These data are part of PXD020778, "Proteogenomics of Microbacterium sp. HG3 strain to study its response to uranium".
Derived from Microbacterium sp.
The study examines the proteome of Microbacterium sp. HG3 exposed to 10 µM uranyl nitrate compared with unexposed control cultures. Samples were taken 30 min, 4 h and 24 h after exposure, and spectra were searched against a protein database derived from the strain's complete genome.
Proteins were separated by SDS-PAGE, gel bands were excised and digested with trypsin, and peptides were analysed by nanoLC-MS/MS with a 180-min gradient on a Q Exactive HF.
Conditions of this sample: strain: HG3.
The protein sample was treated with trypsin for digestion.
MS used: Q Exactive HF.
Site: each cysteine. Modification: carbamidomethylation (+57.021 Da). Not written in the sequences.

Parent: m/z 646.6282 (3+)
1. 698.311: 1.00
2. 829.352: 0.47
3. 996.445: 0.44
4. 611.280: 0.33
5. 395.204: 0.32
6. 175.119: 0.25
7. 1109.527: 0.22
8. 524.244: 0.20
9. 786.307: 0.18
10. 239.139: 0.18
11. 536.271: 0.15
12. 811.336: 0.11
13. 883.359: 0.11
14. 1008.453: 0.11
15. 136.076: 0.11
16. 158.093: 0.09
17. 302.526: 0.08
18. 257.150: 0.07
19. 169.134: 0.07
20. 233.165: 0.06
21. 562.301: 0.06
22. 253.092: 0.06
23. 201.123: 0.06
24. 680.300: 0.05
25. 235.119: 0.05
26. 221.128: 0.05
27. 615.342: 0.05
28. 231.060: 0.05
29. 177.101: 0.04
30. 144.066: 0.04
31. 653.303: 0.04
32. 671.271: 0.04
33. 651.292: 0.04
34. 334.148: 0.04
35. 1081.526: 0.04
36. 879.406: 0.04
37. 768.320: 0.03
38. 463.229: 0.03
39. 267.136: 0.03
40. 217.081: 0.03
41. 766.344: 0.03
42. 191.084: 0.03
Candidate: LPHDVGFDDLMSSEGYR
Assignment confidence: firm, 99%
Not ruled out: none in contention
Molecular formula: C84H124N22O29S; Mass error: +0.1 ppm; Share of listed intensity explained: 72%; Observed mass: 1936.863 Da; Order not shown by the fragments: L1-D4, G6-D9, G15-Y16
Fragment matches: 698.311 is y6; 829.352 is y7; 996.445 is b9; 611.280 is y5; 395.204 is y3; 175.119 is y1; 1109.527 is b10; 524.244 is y4; 811.336 is y7-H2O; 136.076 is imm Y; 158.093 is y1-NH3; 562.301 is b5; 253.092 is int. HD; 680.300 is y6-H2O; 235.119 is int. PH; 231.060 is int. DD; 653.303 is int. PHDVGF; 1081.526 is a10; 463.229 is b4; 217.081 is int. SE